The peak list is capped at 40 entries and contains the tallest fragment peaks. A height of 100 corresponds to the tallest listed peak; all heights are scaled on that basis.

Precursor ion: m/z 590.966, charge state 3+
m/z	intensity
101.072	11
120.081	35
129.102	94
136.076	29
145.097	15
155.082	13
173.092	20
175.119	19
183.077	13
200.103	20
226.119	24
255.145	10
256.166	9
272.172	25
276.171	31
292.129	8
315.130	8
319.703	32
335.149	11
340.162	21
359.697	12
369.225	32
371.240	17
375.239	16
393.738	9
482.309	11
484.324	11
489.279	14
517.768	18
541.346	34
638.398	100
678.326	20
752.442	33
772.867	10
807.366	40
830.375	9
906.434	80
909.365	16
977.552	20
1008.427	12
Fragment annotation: 175.119 -> y1 +R, 272.172 -> y2 +P, 371.240 -> y3 +V, 484.324 -> y4 +I, 541.346 -> y5 +G, 638.398 -> y6 +P, 319.703 -> y6(2+), 752.442 -> y7 +N, 977.552 -> y9 +PQ, 489.279 -> y9(2+), 200.103 -> b2 +AQ, 315.130 -> b3 +D, 255.145 -> y2-NH3, 183.077 -> b2-NH3, 155.082 -> PG internal, 226.119 -> PQ internal, 292.129 -> YQ internal, 340.162 -> PQN internal, 101.072 -> Imm-Q, 136.076 -> Imm-Y
First choice: AQDSYQTPQNPGIVPR
Certainty: almost certain
PTMs: none
Calculated monoisotopic mass: 1769.8697 Da
From protein: Serine/threonine-protein kinase SMG1 (SMG1, Q96Q15)
Location: 2233-2248
Protein's organism: Homo sapiens
Observed mass: 1769.876 Da

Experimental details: The biological material was derived from Homo sapiens. Conditions of this sample: material: bladder tissue; method: LC-MS/MS, Q Exactive HF. Digestion protease: trypsin. Note that fragmentation was by HCD.